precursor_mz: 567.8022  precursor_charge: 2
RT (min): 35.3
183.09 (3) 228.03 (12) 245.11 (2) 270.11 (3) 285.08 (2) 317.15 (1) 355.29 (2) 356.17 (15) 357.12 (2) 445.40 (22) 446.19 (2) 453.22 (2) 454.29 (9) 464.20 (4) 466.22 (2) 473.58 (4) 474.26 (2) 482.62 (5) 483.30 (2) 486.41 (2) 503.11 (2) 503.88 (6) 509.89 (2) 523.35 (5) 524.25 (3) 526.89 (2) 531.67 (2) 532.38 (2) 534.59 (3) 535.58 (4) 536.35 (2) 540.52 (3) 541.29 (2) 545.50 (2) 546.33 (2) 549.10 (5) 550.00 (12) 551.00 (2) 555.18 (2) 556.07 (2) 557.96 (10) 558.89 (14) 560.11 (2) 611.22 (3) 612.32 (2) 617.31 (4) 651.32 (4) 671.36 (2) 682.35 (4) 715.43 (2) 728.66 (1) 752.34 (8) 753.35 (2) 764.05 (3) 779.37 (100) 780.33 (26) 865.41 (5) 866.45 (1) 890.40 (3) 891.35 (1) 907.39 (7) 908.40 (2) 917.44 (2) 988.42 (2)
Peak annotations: {"y3+": 317.15, "y4+": 464.20, "y5+": 611.22, "y6+": 682.35, "y7+": 779.37, "y8+": 907.39, "y8++": 454.29, "y9++": 503.88, "b3+": 228.03, "b4+": 356.17, "b5+": 453.22, "b6+": 524.25, "b7+": 671.36, "b9+": 917.44, "y8-NH3+": 890.40, "precursor-H2O++": 558.89, "b4+ 13C": 357.12, "y7+ 13C": 780.33, "y8-NH3+ 13C": 891.35, "y8+ 13C": 908.40}
Proposed sequence: AGVQPAFM(ox)VAK
Confidence: 99%
Other possibilities: none
Elemental formula: C51H83N13O14S
Monoisotopic mass: 1133.5903 Da
Explained intensity: 59%
Bond coverage: 8 of 10
Precursor neutral mass: 1133.590 Da

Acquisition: Proteolysis: trypsin. Run on LTQ Orbitrap Velos, fragmented with CID. Fragment m/z values are accurate only to about 0.5.